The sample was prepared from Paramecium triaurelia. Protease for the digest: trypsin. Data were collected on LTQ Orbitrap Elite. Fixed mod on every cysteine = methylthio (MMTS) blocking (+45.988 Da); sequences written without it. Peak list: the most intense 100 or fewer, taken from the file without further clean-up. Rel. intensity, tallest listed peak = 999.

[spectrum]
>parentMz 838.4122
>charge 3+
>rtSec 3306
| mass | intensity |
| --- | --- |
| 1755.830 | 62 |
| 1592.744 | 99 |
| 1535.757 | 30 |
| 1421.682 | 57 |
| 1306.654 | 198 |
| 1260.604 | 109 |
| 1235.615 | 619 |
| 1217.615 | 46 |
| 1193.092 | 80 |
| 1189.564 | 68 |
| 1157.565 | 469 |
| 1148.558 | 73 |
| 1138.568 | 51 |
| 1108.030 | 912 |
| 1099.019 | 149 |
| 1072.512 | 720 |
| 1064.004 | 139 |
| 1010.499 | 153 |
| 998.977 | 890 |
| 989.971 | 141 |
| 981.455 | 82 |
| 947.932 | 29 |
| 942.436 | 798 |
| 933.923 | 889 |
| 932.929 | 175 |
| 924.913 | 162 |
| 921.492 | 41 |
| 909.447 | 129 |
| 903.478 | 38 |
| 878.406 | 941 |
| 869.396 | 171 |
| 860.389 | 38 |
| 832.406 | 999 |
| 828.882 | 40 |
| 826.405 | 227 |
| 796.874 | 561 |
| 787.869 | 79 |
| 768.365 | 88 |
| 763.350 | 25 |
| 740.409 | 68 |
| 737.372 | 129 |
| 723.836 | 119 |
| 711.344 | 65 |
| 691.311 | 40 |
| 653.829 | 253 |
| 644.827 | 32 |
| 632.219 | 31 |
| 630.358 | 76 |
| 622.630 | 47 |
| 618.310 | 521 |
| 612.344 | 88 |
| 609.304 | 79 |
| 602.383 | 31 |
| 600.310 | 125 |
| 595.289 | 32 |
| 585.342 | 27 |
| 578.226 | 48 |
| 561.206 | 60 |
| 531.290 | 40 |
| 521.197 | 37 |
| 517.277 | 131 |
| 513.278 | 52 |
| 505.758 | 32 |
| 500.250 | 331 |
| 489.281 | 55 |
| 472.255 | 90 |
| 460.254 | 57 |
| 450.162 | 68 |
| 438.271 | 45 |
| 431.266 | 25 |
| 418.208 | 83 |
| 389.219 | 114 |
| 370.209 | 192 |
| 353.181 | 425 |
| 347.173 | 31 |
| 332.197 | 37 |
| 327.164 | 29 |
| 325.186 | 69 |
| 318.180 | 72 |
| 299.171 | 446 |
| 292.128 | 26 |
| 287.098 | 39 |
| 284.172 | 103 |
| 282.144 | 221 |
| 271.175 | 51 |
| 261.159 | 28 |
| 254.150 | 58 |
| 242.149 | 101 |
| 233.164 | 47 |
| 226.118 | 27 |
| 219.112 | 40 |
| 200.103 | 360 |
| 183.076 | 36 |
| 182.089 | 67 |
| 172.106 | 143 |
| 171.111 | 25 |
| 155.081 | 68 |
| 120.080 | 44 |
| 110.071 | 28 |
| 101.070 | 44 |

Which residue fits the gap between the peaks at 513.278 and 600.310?
The gap is 87.032, which matches serine (S), residue mass 87.032.

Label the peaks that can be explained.
mz,ion
284.172,y2
513.278,y4
600.310,y5
737.372,y6
909.447,y8
1010.499,y9
505.758,y9^2+
1138.568,y10
1235.615,y11
618.310,y11^2+
1306.654,y12
653.829,y12^2+
1421.682,y13
711.344,y13^2+
768.365,y14^2+
1592.744,y15
796.874,y15^2+
878.406,y16^2+
942.436,y17^2+
998.977,y18^2+
1072.512,y19^2+
1108.030,y20^2+
1157.565,y21^2+
1193.092,y22^2+
200.103,b2
299.171,b3
370.209,b4
517.277,b5
630.358,b6
921.492,b8
609.304,y11-18^2+
644.827,y12-18^2+
787.869,y15-18^2+
869.396,y16-18^2+
933.923,y17-17^2+
989.971,y18-18^2+
1064.004,y19-17^2+
1099.019,y20-18^2+
1148.558,y21-18^2+
183.076,b2-17
282.144,b3-17
353.181,b4-17
500.250,b5-17
740.409,b7-18
903.478,b8-18
1189.564,b11-18
1260.604,b12-18
101.070,a1
172.106,a2
271.175,a3
489.281,a5
832.406,parent-18^3+
219.112,internal AF
226.118,internal PQ
233.164,internal FI-28
242.149,internal IQ
261.159,internal FI
287.098,internal GND
292.128,internal QY
318.180,internal VAF
327.164,internal PQT
332.197,internal AFI
389.219,internal FIQ
431.266,internal VAFI
450.162,internal YGND
460.254,internal AFIQ
110.071,H immonium
120.080,F immonium

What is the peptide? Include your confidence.
#1 QAVAFIQYGNDAPQTATHSTQHK (99%)

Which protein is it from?
Uncharacterized protein (POCTA_138.1.T0090058, A0A8S1SCR8, Paramecium octaurelia), residues 2551 to 2573 (shared; other genes: 3).